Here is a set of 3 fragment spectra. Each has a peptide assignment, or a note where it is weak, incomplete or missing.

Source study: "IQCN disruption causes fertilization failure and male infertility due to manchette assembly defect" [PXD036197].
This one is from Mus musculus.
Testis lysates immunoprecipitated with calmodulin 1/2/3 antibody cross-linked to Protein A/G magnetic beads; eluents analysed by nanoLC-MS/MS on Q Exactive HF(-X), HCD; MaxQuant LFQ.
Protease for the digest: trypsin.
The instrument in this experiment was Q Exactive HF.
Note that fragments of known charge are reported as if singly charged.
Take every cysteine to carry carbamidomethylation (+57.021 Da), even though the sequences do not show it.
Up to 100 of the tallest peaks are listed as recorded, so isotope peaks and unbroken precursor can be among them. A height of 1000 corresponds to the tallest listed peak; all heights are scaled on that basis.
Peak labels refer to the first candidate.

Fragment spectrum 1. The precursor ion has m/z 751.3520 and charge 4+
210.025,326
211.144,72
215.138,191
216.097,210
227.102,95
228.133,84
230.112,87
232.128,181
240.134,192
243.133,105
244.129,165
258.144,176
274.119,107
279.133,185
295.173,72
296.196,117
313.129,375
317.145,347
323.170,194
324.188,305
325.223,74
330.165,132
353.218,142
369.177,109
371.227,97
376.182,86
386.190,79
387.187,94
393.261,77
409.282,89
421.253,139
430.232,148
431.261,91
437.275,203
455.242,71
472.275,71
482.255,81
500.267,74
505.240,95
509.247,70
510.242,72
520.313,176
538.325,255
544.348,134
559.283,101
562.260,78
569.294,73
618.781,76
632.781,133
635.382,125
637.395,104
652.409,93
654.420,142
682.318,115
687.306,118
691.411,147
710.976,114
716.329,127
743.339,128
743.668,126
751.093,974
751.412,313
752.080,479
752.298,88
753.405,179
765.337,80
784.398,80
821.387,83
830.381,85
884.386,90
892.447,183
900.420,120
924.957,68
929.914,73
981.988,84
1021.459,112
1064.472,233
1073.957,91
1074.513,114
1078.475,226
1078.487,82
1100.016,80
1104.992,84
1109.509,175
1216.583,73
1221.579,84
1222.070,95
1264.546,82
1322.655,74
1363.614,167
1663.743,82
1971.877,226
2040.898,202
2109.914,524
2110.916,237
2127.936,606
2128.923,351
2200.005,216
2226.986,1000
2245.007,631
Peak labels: [(232.128, "y2"), (244.129, "int. SGV"), (296.196, "int. VPV"), (376.182, "y4"), (393.261, "a4"), (421.253, "b4"), (562.260, "y5"), (632.781, "b11^2"), (682.318, "b12^2"), (884.386, "b8"), (900.420, "b16^2"), (1021.459, "b9"), (1064.472, "b20-H2O^2"), (1078.475, "b10"), (1264.546, "b11"), (1363.614, "b12"), (1971.877, "b18"), (2040.898, "b19-H2O"), (2127.936, "b20-H2O"), (2128.923, "b20-H2O M+1"), (2226.986, "b21-H2O"), (2245.007, "b21")]
Sequences that fit:
#1 LGIHSESCHGWVLGEHGDSSVPVWSGVN (0.90)
Monoisotopic mass: 3001.3777 Da; Intensity explained: 30%; Bonds covered: 12 of 27; Protein: L-lactate dehydrogenase (Ldhal6b, Q8BVP2); Organism: Mus musculus

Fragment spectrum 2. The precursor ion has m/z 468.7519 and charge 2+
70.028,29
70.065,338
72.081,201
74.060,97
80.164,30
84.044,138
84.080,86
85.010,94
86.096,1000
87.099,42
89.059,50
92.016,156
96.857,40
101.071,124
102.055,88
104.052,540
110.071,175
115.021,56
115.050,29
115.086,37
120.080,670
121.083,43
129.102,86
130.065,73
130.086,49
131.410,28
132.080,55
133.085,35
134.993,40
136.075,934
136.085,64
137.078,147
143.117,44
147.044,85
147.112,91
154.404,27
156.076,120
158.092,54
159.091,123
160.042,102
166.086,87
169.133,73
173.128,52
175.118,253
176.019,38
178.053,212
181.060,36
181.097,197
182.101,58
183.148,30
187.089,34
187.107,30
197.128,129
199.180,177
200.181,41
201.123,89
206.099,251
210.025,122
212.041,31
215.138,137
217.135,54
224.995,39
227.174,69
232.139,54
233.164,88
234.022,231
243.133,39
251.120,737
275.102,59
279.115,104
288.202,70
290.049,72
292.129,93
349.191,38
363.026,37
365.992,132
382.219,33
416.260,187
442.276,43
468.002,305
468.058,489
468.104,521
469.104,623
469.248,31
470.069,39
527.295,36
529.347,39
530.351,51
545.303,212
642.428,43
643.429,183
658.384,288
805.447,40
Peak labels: [(84.044, "immonium E-H2O"), (86.096, "immonium L/I"), (87.099, "immonium L/I M+1"), (102.055, "immonium E"), (104.052, "immonium M"), (120.080, "immonium F"), (121.083, "immonium F M+1"), (158.092, "y1-NH3"), (175.118, "y1"), (251.120, "a2"), (279.115, "b2"), (288.202, "y2"), (527.295, "y5-H2O"), (545.303, "y5"), (658.384, "y6"), (805.447, "y7")]
Sequences that fit:
#1 MFLAGEIR (0.65)

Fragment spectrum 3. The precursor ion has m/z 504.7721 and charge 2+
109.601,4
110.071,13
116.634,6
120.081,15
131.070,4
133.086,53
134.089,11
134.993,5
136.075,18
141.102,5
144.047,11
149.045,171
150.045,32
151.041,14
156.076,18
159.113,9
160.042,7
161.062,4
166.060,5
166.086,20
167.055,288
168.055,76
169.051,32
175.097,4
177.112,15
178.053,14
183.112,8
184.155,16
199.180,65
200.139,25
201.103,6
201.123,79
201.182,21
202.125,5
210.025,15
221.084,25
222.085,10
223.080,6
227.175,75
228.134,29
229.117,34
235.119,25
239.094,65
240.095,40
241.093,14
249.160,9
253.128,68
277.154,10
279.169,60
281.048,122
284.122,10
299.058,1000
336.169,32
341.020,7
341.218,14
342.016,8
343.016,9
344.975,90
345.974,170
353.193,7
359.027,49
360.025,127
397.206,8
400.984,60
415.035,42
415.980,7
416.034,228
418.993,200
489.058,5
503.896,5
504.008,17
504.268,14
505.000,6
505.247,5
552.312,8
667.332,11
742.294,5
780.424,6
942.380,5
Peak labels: [(110.071, "immonium H"), (156.076, "y1"), (201.123, "a2"), (202.125, "a2 M+1"), (229.117, "b2"), (235.119, "y2-H2O"), (253.128, "y2"), (552.312, "y5"), (667.332, "y6"), (780.424, "y7")]
Sequences that fit:
#1 DLLDSVLPH (0.55)